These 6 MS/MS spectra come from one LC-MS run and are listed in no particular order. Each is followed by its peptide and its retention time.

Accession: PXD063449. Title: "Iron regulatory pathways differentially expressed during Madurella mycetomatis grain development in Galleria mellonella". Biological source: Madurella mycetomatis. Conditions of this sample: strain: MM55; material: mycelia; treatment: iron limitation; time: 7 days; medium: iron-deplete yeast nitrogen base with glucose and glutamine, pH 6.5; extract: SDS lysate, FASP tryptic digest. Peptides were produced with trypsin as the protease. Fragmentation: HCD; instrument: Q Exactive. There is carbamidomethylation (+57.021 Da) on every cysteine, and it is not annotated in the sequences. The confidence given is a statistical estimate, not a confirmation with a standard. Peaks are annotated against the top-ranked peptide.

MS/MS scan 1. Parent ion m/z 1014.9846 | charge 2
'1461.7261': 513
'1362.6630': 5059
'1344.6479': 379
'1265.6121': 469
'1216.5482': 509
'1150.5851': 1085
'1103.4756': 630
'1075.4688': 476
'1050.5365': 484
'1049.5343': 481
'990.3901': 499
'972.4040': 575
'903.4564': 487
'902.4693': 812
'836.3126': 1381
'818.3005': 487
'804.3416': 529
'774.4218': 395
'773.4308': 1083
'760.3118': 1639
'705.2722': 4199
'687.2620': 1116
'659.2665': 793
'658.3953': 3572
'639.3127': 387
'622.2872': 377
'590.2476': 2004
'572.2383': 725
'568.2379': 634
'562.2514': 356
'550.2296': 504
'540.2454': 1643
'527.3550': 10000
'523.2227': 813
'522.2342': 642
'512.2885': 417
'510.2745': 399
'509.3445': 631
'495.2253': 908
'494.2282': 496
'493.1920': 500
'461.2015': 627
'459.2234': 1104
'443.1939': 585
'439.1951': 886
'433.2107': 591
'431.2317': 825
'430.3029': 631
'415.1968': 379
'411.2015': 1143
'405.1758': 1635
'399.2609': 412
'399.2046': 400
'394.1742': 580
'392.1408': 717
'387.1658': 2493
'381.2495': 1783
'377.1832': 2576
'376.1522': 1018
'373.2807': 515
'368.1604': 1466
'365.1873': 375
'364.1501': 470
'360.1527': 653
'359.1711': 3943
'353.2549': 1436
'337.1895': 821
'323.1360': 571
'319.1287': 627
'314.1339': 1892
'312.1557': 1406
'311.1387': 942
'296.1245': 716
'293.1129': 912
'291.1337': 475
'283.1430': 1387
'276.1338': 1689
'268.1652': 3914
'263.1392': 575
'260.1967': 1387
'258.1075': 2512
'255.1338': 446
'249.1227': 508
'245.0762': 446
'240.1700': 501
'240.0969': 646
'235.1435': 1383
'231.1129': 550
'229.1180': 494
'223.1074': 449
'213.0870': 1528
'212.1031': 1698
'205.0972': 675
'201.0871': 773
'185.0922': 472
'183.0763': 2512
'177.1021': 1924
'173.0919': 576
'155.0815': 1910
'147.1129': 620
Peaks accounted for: 147.1129 = y1 +K, 260.1967 = y2 +L, 373.2807 = y3 +L, 430.3029 = y4 +G, 527.3550 = y5 +P, 658.3953 = y6 +M, 773.4308 = y7 +D, 902.4693 = y8 +E, 1049.5343 = y9 +F, 1150.5851 = y10 +T, 1265.6121 = y11 +D, 1362.6630 = y12 +P, 1461.7261 = y13 +V, 201.0871 = b2 +EA, 258.1075 = b3 +G, 405.1758 = b4 +F, 568.2379 = b5 +Y, 1344.6479 = y12-18, 183.0763 = b2-18, 240.0969 = b3-18, 387.1658 = b4-18, 550.2296 = b5-18, 173.0919 = a2, 377.1832 = a4, 540.2454 = a5, 268.1652 = internal-PGL, 276.1338 = internal-AGF, 296.1245 = internal-PDT-18, 312.1557 = internal-VPD, 314.1339 = internal-PDT, 364.1501 = internal-DTF, 368.1604 = internal-GFY, 381.2495 = internal-PGLL, 399.2046 = internal-MPGL, 439.1951 = internal-AGFY, 461.2015 = internal-PDTF, 493.1920 = internal-DTFE, 590.2476 = internal-PDTFE, 705.2722 = internal-PDTFED, 1050.5365 = y9 iso1
Interpretation: EAGFYVPDTFEDMPGLLK
Posterior probability: 0.99
RT: 87.4 min

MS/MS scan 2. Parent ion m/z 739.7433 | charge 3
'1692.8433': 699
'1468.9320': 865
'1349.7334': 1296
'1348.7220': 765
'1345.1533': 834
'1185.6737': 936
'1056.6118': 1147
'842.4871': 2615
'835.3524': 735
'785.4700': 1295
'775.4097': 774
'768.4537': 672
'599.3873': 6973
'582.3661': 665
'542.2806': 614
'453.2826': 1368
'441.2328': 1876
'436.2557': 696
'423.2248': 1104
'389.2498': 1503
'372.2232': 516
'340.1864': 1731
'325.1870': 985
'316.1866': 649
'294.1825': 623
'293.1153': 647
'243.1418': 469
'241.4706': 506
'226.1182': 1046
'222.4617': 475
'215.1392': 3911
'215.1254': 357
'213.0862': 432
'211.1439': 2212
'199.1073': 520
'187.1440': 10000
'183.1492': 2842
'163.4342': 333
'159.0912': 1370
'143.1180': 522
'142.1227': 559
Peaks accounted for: 389.2498 = y3 +NKK, 599.3873 = y5 +PL, 785.4700 = y6 +W, 842.4871 = y7 +G, 1056.6118 = y9 +TI, 1185.6737 = y10 +E, 1348.7220 = y11 +Y, 215.1392 = b2 +TL, 316.1866 = b3 +T, 372.2232 = y3-17, 582.3661 = y5-17, 187.1440 = a2, 183.1492 = internal-PI-28, 199.1073 = internal-TP, 211.1439 = internal-PI, 293.1153 = internal-YE, 325.1870 = internal-PLN, 340.1864 = internal-PIE, 441.2328 = internal-TPIE, 453.2826 = internal-PLNK, 159.0912 = W immonium
Interpretation: TLTPIETLYETIGWPLNKK
Posterior probability: 0.99
RT: 88.6 min

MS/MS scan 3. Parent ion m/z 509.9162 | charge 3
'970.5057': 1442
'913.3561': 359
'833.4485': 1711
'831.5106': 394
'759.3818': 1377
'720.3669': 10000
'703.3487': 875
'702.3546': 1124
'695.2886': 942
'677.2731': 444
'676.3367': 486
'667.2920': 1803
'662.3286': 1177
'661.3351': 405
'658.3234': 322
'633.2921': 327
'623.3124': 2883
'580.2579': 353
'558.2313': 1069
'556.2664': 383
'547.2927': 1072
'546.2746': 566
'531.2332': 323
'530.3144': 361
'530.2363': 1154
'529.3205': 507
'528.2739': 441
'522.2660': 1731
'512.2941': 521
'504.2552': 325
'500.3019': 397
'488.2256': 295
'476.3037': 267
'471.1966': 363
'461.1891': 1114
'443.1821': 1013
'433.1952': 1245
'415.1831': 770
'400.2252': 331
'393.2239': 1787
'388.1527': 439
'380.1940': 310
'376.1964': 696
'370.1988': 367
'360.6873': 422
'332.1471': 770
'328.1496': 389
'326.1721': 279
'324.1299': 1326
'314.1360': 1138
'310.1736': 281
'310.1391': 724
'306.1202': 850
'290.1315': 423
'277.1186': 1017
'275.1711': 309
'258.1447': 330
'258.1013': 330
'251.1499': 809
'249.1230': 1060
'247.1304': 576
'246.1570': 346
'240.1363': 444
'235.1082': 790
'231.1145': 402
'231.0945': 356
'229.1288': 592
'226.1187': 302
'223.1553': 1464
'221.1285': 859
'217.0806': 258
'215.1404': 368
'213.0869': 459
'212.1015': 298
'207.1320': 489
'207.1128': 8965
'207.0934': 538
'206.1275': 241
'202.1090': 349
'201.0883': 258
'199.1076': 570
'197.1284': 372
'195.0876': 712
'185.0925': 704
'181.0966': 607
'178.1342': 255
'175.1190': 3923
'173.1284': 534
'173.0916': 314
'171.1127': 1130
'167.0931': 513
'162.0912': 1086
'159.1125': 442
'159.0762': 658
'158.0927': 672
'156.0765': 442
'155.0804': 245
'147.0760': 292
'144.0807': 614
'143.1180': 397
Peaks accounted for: 175.1190 = y1 +R, 246.1570 = y2 +A, 393.2239 = y3 +F, 522.2660 = y4 +E, 623.3124 = y5 +T, 720.3669 = y6 +P, 360.6873 = y6^2, 833.4485 = y7 +I, 970.5057 = y8 +H, 235.1082 = b2 +SF, 558.2313 = b5 +EGH, 695.2886 = b6 +H, 158.0927 = y1-17, 229.1288 = y2-17, 376.1964 = y3-17, 504.2552 = y4-18, 702.3546 = y6-18, 703.3487 = y6-17, 677.2731 = b6-18, 207.1128 = a2, 530.2363 = a5, 667.2920 = a6, 167.0931 = internal-GH-28, 171.1127 = internal-PT-28, 181.0966 = internal-PT-18, 195.0876 = internal-GH, 199.1076 = internal-PT, 223.1553 = internal-HI-28, 249.1230 = internal-FE-28, 251.1499 = internal-HI, 277.1186 = internal-FE, 306.1202 = internal-EGH-18, 310.1391 = internal-PTE-18, 324.1299 = internal-EGH, 328.1496 = internal-PTE, 332.1471 = internal-GHH, 461.1891 = internal-EGHH, 471.1966 = internal-FEGH
Interpretation: SFEGHHIPTEFAR
Posterior probability: 0.99
RT: 25.3 min

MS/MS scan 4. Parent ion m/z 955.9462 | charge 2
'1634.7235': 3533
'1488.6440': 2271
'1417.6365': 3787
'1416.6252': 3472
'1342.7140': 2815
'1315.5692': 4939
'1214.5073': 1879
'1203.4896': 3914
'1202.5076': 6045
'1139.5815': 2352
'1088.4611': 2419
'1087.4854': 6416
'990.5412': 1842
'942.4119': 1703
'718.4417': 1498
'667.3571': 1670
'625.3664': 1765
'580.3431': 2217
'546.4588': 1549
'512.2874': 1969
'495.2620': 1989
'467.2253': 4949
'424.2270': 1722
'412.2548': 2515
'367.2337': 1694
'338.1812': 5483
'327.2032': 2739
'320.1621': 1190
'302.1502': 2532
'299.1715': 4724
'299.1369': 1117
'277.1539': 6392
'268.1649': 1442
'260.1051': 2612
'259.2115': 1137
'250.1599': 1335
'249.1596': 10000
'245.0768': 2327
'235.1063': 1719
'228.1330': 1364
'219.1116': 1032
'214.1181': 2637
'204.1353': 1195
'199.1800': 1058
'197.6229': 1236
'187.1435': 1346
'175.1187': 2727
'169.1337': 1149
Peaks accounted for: 175.1187 = y1 +R, 338.1812 = y2 +Y, 467.2253 = y3 +E, 1087.4854 = y8, 1202.5076 = y9 +D, 1315.5692 = y10 +L, 1416.6252 = y11 +T, 1634.7235 = y13 +FA, 277.1539 = b2 +YL, 424.2270 = b3 +F, 495.2620 = b4 +A, 249.1596 = a2, 219.1116 = internal-FA, 245.0768 = internal-DE, 302.1502 = internal-FAT-18, 320.1621 = internal-FAT, 1417.6365 = y11 iso1
Interpretation: YLFATLDEQTFDEYR
Posterior probability: 0.99
RT: 73.2 min

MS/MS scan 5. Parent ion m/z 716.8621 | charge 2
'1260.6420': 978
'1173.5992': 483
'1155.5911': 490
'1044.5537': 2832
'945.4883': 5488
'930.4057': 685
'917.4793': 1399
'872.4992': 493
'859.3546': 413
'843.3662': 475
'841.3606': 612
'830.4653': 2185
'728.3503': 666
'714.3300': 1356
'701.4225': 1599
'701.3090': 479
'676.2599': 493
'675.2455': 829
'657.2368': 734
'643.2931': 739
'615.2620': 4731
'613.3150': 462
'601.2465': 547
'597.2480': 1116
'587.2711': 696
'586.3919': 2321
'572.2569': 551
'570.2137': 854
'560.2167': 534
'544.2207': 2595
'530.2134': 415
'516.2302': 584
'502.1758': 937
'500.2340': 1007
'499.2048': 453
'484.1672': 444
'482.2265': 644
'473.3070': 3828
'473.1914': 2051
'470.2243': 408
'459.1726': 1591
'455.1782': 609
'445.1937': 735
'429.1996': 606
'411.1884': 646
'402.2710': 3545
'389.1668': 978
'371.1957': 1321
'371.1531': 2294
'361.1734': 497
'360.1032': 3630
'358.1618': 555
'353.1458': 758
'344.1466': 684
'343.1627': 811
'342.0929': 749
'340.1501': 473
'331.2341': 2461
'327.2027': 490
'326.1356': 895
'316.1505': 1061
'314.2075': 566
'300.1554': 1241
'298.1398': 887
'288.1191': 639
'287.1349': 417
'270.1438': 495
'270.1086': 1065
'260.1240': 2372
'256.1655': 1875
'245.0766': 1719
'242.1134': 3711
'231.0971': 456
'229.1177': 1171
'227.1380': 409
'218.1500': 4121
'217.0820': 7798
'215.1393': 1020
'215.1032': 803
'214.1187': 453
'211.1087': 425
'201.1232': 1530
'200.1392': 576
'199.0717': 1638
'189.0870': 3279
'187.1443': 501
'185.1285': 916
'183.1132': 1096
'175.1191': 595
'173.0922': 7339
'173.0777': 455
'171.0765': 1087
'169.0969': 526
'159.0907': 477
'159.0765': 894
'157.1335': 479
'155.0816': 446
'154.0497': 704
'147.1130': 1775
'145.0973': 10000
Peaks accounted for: 147.1130 = y1 +K, 218.1500 = y2 +A, 331.2341 = y3 +I, 402.2710 = y4 +A, 473.3070 = y5 +A, 586.3919 = y6 +I, 701.4225 = y7 +D, 830.4653 = y8 +E, 945.4883 = y9 +D, 1044.5537 = y10 +V, 1173.5992 = y11 +E, 1260.6420 = y12 +S, 173.0922 = b2 +TA, 260.1240 = b3 +S, 389.1668 = b4 +E, 200.1392 = y2-18, 201.1232 = y2-17, 314.2075 = y3-17, 1155.5911 = y11-18, 155.0816 = b2-18, 242.1134 = b3-18, 371.1531 = b4-18, 470.2243 = b5-18, 145.0973 = a2, 361.1734 = a4, 157.1335 = internal-IA-28, 159.0765 = internal-AS, 185.1285 = internal-IA, 189.0870 = internal-SE-28, 199.0717 = internal-SE-18, 211.1087 = internal-EV-18, 215.1032 = internal-VD, 217.0820 = internal-SE, 229.1177 = internal-EV, 245.0766 = internal-DE, 256.1655 = internal-IAA, 270.1086 = internal-ASE-18, 288.1191 = internal-ASE, 298.1398 = internal-SEV-18, 300.1554 = internal-DIA, 316.1505 = internal-SEV, 326.1356 = internal-EVD-18, 327.2027 = internal-AAIA, 340.1501 = internal-EDI-18, 342.0929 = internal-DED-18, 344.1466 = internal-EVD, 358.1618 = internal-EDI, 360.1032 = internal-DED, 371.1957 = internal-DIAA, 429.1996 = internal-EDIA, 459.1726 = internal-VDED, 473.1914 = internal-EVDE
Interpretation: TASEVDEDIAAIAK
Posterior probability: 0.99
RT: 45.6 min

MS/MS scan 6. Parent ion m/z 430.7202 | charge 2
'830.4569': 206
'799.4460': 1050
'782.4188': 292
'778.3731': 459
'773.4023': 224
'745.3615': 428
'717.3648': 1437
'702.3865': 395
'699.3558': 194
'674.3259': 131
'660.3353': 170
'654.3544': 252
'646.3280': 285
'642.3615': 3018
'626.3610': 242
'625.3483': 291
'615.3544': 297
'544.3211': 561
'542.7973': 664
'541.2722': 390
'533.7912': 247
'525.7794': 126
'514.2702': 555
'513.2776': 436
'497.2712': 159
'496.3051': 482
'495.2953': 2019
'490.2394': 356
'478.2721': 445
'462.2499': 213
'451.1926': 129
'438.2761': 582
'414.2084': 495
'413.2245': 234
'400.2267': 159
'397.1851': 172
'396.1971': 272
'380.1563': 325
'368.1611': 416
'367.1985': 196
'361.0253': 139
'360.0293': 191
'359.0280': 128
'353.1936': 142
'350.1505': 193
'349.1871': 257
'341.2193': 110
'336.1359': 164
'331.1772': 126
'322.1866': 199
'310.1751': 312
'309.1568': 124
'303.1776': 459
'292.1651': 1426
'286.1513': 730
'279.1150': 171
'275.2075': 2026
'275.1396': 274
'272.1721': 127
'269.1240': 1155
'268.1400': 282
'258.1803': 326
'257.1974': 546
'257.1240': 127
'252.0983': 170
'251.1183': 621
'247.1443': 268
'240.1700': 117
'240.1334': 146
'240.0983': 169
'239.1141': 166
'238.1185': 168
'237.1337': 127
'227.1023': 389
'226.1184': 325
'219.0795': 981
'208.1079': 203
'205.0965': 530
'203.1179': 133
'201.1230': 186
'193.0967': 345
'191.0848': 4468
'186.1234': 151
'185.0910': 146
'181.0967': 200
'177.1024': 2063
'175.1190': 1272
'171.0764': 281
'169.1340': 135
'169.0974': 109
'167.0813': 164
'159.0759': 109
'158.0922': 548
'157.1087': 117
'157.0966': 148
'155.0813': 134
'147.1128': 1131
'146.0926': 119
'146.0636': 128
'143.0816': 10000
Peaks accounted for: 147.1128 = y1 +K, 275.2075 = y2 +K, 438.2761 = y3 +Y, 495.2953 = y4 +G, 642.3615 = y5 +F, 773.4023 = y6 +M, 219.0795 = b2 +SM, 257.1974 = y2-18, 258.1803 = y2-17, 478.2721 = y4-17, 191.0848 = a2, 336.1359 = internal-MFG, 349.1871 = internal-GYK, 368.1611 = internal-FGY
Interpretation: SMFGYKK
Posterior probability: 0.99
RT: 20.9 min